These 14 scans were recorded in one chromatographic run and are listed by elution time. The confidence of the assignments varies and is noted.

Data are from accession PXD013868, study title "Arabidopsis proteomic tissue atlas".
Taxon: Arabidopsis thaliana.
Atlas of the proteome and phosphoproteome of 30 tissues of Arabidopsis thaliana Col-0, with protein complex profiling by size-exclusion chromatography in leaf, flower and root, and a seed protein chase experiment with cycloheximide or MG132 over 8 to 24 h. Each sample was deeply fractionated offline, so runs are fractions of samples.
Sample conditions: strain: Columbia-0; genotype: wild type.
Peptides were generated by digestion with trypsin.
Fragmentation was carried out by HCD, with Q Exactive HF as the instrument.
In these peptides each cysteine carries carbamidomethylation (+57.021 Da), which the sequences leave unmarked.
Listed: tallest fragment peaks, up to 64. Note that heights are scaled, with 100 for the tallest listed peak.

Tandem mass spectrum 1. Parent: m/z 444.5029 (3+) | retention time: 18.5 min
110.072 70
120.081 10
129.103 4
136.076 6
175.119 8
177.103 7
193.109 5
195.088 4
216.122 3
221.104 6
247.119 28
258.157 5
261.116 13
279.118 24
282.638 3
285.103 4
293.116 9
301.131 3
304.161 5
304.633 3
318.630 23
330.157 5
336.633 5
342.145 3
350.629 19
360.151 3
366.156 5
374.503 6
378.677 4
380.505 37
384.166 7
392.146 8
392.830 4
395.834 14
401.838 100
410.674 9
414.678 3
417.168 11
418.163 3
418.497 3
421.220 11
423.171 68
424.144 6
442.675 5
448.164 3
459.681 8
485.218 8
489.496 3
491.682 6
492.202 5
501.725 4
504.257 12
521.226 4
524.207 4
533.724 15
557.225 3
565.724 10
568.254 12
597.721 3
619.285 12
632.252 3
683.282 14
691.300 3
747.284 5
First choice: HM(ox)YHDMYM(diox)R
Confidence in the match: possible
Next best: HM(ox)YHDM(diox)YMR, unlikely
Positional isomers that this scan does not fully resolve.
Ions assigned, taking the likeliest candidate: y1 (175.119) | y4 (632.252) | y5 (747.284) | y6 2+ (442.675) | y7 2+ (524.207) | y8 2+ (597.721) | b2 (285.103) | b3 (448.164) | b4 2+ (293.116) | b5 2+ (350.629) | y8-CH4SO 2+ (565.724) | b2-CH4SO (221.104) | b3-CH4SO (384.166) | b4-CH4SO (521.226) | p-CH4SO 3+ (423.171) | Imm-H (110.072) | Imm-Y (136.076)

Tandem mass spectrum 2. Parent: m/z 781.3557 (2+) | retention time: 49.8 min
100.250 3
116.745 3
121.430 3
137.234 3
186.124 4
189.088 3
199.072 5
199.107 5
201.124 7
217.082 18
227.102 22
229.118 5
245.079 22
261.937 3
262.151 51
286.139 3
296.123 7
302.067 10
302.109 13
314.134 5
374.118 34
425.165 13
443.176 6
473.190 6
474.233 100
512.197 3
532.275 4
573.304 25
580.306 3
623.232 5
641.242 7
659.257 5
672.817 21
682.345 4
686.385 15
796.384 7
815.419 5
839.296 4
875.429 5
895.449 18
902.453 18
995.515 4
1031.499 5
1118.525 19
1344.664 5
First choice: ESPESESELVPDSR via the M+1 peak
Confidence in the match: confident
Modifications: none
Ions assigned: y2 (262.151) | y4 (474.233) | y5 (573.304) | y6 (686.385) | y7 (815.419) | y8 (902.453) | y9 (1031.499) | y10 (1118.525) | y12 2+ (672.817) | b2 (217.082) | b3 (314.134) | b4 (443.176) | b6 (659.257) | b2-H2O (199.072) | b3-H2O (296.123) | b4-H2O (425.165) | b5-H2O (512.197) | b6-H2O (641.242) | a2 (189.088) | a3 (286.139) | int. PE-CO (199.107) | int. PE (227.102)

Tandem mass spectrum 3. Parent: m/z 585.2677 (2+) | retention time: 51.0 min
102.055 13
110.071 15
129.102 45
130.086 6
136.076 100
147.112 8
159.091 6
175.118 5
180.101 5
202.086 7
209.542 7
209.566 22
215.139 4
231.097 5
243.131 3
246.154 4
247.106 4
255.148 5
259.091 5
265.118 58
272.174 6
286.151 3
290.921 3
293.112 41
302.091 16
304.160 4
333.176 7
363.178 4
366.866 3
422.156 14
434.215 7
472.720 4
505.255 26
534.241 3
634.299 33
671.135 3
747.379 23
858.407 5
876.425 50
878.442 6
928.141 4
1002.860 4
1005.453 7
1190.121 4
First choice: YEELEAMQR via the M+1 peak
Confidence in the match: confident
Modifications: none
Ions assigned: y1 (175.118) | y3 (434.215) | y4 (505.255) | y5 (634.299) | y6 (747.379) | y7 (876.425) | y8 (1005.453) | b2 (293.112) | b3 (422.156) | y2-NH3 (286.151) | y7-H2O (858.407) | a2 (265.118) | int. EL-CO (215.139) | int. EE-CO (231.097) | int. EL (243.131) | int. EE (259.091) | Imm-E (102.055) | Imm-Y (136.076)

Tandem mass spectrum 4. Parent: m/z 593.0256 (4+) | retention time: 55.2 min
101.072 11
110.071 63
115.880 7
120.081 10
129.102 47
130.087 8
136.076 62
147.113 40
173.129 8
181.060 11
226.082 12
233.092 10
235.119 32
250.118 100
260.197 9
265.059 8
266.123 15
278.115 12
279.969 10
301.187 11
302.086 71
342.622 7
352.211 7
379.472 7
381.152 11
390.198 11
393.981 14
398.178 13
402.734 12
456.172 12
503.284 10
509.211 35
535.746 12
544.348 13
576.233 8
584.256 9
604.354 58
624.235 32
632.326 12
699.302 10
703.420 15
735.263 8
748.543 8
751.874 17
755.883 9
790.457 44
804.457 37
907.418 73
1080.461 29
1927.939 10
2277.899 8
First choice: HQDQDQNPENDKDPYGNLLK via the M+1 peak
Confidence in the match: probable
Modifications: none
Ions assigned: y1 (147.113) | y2 (260.197) | y5 (544.348) | y7 (804.457) | y7 2+ (402.734) | y13 2+ (751.874) | b2 (266.123) | b3 (381.152) | b4 (509.211) | b5 (624.235) | y1-H2O (129.102) | y1-NH3 (130.087) | b6-NH3 (735.263) | int. PEND (456.172) | Imm-Q (101.072) | Imm-H (110.071) | Imm-Y (136.076)

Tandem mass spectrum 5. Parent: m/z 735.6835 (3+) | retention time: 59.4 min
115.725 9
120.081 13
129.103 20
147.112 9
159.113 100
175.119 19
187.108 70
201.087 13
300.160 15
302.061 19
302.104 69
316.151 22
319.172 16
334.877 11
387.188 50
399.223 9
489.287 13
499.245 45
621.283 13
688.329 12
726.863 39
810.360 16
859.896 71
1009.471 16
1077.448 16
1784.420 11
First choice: SVEAVVEDAKVDNGEEVDSGR via the M+1 peak
Confidence in the match: probable
Modifications: none
Ions assigned: y1 (175.119) | y3 (319.172) | y10 (1077.448) | y13 2+ (688.329) | y15 2+ (810.360) | y16 2+ (859.896) | y19 2+ (1009.471) | b2 (187.108) | b3 (316.151) | b4 (387.188) | a2 (159.113) | int. EA (201.087) | int. VEAV (399.223)

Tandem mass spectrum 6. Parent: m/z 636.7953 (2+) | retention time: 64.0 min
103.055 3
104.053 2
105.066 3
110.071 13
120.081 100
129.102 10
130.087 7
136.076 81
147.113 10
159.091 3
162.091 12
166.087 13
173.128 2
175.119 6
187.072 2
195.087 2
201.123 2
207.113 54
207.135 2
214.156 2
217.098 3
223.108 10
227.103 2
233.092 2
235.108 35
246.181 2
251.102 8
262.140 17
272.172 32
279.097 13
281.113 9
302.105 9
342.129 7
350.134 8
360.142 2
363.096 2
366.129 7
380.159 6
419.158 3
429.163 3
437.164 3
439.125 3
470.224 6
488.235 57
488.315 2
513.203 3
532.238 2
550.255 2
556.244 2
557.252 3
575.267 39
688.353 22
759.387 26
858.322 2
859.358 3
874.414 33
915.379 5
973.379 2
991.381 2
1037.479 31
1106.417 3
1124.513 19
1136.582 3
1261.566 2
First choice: FSYDALSPEDK via the M+1 peak
Confidence in the match: confident
Modifications: none
Ions assigned: y1 (147.113) | y2 (262.140) | y4 (488.235) | y5 (575.267) | y6 (688.353) | y7 (759.387) | y8 (874.414) | y9 (1037.479) | y10 (1124.513) | b2 (235.108) | b4 (513.203) | y1-H2O (129.102) | y1-NH3 (130.087) | y4-H2O (470.224) | y5-H2O (557.252) | b2-H2O (217.098) | b3-H2O (380.159) | a2 (207.113) | int. LS-CO (173.128) | int. DA (187.072) | int. LS (201.123) | int. SY-CO (223.108) | int. PE (227.103) | int. SY-H2O (233.092) | int. SY (251.102) | int. YD (279.097) | int. PED (342.129) | int. YDA (350.134) | int. SYD (366.129) | int. SPED (429.163) | int. SYDA (437.164) | Imm-F (120.081) | Imm-Y (136.076)

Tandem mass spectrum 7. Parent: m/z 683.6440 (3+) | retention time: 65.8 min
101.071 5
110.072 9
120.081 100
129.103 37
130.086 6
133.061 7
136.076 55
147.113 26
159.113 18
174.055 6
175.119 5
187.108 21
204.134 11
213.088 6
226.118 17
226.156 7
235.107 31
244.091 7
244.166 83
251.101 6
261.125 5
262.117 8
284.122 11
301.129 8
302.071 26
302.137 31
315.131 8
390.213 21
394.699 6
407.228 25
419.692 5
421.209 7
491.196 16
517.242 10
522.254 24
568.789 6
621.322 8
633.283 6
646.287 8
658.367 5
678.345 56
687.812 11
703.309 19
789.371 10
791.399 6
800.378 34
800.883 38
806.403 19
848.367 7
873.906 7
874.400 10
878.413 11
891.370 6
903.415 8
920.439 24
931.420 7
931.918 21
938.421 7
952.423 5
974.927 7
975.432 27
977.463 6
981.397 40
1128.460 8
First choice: CDKIEGYDFNQGVDYPK via the M+1 peak
Confidence in the match: confident
Modifications: only the fixed ones
Ions assigned: y1 (147.113) | y2 (244.166) | y3 (407.228) | y4 (522.254) | y5 (621.322) | y6 (678.345) | y7 (806.403) | y8 (920.439) | b4 (517.242) | b5 (646.287) | b6 (703.309) | b8 (981.397) | b8 2+ (491.196) | b9 (1128.460) | y1-H2O (129.103) | y1-NH3 (130.086) | y2-H2O (226.156) | y7-NH3 (789.371) | y7-H2O 2+ (394.699) | y8-NH3 (903.415) | y15-NH3 2+ (878.413) | b5-NH3 2+ (315.131) | b7-H2O (848.367) | int. YP (261.125) | int. FN (262.117) | Imm-Q (101.071) | Imm-F (120.081) | Imm-Y (136.076)

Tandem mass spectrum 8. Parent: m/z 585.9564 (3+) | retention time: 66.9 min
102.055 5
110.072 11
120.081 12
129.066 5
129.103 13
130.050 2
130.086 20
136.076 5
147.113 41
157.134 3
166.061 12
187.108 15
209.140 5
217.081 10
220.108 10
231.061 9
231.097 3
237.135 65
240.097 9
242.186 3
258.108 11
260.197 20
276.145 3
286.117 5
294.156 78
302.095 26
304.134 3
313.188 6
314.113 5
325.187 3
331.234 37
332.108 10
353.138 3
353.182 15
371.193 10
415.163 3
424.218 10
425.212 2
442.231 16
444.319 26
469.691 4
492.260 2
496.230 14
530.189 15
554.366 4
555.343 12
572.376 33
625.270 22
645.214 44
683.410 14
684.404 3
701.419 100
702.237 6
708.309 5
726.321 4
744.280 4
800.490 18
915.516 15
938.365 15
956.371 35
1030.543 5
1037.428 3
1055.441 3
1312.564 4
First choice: VHGW(ox)ETDDVEQIAIK
Confidence in the match: probable
Modifications: oxidation on W4
Error: -0.1 ppm
Ions assigned: y1 (147.113) | y2 (260.197) | y3 (331.234) | y4 (444.319) | y5 (572.376) | y6 (701.419) | y7 (800.490) | y8 (915.516) | y9 (1030.543) | b2 (237.135) | b3 (294.156) | b4 (496.230) | b5 (625.270) | b6 (726.321) | b8 (956.371) | b9 (1055.441) | y1-H2O (129.103) | y1-NH3 (130.086) | y2-H2O (242.186) | y6-H2O (683.410) | b3-H2O (276.145) | b5-H2O 2+ (304.134) | b6-H2O (708.309) | b8-H2O (938.365) | b8-H2O 2+ (469.691) | b9-H2O (1037.428) | a2 (209.140) | int. TD (217.081) | int. DD (231.061) | int. ET (231.097) | int. EQ-H2O (240.097) | int. EQ (258.108) | int. QIA (313.188) | int. TDD (332.108) | int. EQI-H2O (353.182) | int. EQI (371.193) | int. EQIA (442.231) | Imm-E (102.055) | Imm-H (110.072)

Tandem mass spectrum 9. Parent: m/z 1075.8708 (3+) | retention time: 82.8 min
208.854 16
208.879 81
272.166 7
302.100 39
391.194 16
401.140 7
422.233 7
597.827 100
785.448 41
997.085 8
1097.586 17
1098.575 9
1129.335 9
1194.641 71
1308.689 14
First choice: IGEPISIKEDDAQYDLENPPSQPLAISER via the M+1 peak
Confidence in the match: possible
Ions assigned: y3 (391.194) | y7 (785.448) | y10 (1097.586) | y11 (1194.641) | y11 2+ (597.827) | y12 (1308.689)

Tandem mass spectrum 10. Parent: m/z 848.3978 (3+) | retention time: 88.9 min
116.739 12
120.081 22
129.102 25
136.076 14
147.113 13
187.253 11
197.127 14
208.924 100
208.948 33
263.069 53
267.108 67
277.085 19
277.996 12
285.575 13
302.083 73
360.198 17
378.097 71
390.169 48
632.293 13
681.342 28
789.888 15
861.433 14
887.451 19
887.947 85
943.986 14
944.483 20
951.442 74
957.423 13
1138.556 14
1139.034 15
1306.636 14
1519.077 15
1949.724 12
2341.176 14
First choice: M(ox)DDFELPVTSIDHYNNGLASASK via the M+3 peak
Confidence in the match: probable
Modifications: oxidation on M1
Ions assigned: y1 (147.113) | y9 (861.433) | y17 2+ (887.451) | y18 2+ (943.986) | b2 (263.069) | b3 (378.097) | y1-H2O (129.102) | Imm-F (120.081) | Imm-Y (136.076) | y17 2+ iso1 (887.947) | y18 2+ iso1 (944.483)

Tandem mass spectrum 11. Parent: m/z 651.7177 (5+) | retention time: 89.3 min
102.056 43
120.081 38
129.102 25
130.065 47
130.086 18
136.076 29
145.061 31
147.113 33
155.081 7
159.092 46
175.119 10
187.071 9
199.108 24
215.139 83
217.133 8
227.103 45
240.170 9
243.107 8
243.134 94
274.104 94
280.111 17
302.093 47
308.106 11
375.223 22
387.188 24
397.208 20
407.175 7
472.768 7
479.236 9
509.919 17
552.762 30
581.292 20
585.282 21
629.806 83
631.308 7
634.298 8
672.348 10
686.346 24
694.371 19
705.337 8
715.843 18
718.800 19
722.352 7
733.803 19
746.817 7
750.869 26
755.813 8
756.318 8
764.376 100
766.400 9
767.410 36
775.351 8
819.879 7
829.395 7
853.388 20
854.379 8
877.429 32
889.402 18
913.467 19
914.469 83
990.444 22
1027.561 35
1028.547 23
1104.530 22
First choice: KACSHPYLFPGIEPEPFEEGEHLVQASGK via the M+1 peak
Confidence in the match: probable
Modifications: only the fixed ones
Ions assigned: y1 (147.113) | y13 2+ (715.843) | y14 2+ (764.376) | y14 3+ (509.919) | y16 2+ (877.429) | y16 3+ (585.282) | b8 2+ (479.236) | b9 (1104.530) | b9 2+ (552.762) | b11 2+ (629.806) | b12 2+ (686.346) | b13 2+ (750.869) | y1-H2O (129.102) | y1-NH3 (130.086) | int. PGIE (397.208) | Imm-E (102.056) | Imm-F (120.081) | Imm-Y (136.076)

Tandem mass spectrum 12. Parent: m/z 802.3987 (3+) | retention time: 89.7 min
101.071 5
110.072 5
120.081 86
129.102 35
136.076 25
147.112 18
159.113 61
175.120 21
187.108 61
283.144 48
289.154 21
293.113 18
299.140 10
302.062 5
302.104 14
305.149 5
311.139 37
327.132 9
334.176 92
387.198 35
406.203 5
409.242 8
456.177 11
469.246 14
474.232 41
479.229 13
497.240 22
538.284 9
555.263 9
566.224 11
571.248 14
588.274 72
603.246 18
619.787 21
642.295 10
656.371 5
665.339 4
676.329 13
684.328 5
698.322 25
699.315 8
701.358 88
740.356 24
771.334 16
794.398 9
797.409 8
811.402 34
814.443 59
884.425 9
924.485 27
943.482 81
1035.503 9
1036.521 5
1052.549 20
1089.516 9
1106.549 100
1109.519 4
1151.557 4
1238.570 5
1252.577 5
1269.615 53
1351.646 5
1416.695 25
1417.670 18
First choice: VKDGQHLSEDELQLLCEYVK via the M+2 peak
Confidence in the match: confident
Modifications: only the fixed ones
Ions assigned: y1 (147.112) | y3 (409.242) | y4 (538.284) | y5 (698.322) | y6 (811.402) | y6 2+ (406.203) | y7 (924.485) | y8 (1052.549) | b6 (665.339) | b10 (1109.519) | b10 2+ (555.263) | b11 (1238.570) | b11 2+ (619.787) | b12 (1351.646) | b12 2+ (676.329) | b13 2+ (740.356) | y1-H2O (129.102) | y8-NH3 (1035.503) | Imm-Q (101.071) | Imm-H (110.072) | Imm-Y (136.076)

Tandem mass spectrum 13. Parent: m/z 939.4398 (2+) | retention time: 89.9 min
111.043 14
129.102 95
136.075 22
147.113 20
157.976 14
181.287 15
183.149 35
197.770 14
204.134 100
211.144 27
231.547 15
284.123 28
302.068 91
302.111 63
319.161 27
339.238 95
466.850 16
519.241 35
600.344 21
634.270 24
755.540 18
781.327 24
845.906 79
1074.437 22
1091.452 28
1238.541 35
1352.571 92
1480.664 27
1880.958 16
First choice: GEPLKNFFYFDAEDGK via the M+1 peak
Confidence in the match: confident
Modifications: none
Ions assigned: y1 (147.113) | y2 (204.134) | y3 (319.161) | y5 (519.241) | y6 (634.270) | y7 (781.327) | y9 (1091.452) | y10 (1238.541) | y11 (1352.571) | y12 (1480.664) | y14 2+ (845.906) | b3 (284.123) | y1-H2O (129.102) | y9-NH3 (1074.437) | int. PL-CO (183.149) | int. PL (211.144) | int. PLK (339.238) | Imm-Y (136.075)

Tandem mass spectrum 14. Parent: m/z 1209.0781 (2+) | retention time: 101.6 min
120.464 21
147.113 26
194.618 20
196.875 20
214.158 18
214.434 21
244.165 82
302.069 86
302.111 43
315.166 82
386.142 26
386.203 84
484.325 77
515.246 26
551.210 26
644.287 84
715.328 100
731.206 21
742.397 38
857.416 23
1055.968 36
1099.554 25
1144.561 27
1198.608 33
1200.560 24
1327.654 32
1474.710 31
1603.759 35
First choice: (carb)-SLAAEEAVEFEVEIDNNNRPK
Confidence in the match: probable
Modifications: carbamylation on the N-terminus
Error: -3.7 ppm
Ions assigned: y1 (147.113) | y2 (244.165) | y6 (742.397) | y7 (857.416) | y9 (1099.554) | y10 (1198.608) | y11 (1327.654) | y12 (1474.710) | y13 (1603.759) | b3 (315.166) | b4 (386.203) | b5 (515.246) | b6 (644.287) | b7 (715.328) | p-NH3 2+ (1200.560)